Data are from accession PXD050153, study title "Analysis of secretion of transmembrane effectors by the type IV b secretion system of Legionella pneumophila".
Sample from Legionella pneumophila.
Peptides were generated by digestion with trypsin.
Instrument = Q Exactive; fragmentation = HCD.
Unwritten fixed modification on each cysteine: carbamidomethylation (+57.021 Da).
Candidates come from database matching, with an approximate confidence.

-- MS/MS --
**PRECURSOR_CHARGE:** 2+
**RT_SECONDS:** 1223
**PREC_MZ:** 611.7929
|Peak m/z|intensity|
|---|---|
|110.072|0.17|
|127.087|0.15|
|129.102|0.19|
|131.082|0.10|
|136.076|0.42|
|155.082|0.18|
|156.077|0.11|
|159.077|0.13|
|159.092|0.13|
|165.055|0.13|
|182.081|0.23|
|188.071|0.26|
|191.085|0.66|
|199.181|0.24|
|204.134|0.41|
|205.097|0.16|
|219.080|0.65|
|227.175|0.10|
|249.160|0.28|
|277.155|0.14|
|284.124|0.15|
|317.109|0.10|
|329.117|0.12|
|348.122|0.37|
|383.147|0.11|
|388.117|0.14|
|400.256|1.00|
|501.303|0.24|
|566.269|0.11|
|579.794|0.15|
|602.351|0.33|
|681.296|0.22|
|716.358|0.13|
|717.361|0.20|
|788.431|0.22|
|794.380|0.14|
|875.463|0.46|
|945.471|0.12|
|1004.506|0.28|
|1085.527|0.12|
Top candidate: M[Oxidation]AQ[Deamidated]SWTTPVGK, almost certain, 99%
PTMs: oxidation on M1 and deamidation on Q3
Share of listed intensity explained: 57%
Backbone bonds with an ion: 7 of 10
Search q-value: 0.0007
Order taken from the database: M1-A2, P8-V9, G10-K11
Fragment ions:
- 129.10: y1-H2O
- 155.08: b2-CH4SO
- 159.09: imm(W)
- 191.09: a2
- 204.13: y2
- 219.08: b2
- 284.12: b3-CH4SO
- 348.12: b3
- 400.26: y4
- 501.30: y5
- 579.79: parent-CH4SO++
- 602.35: y6
- 788.43: y7
- 875.46: y8
- 1004.51: y9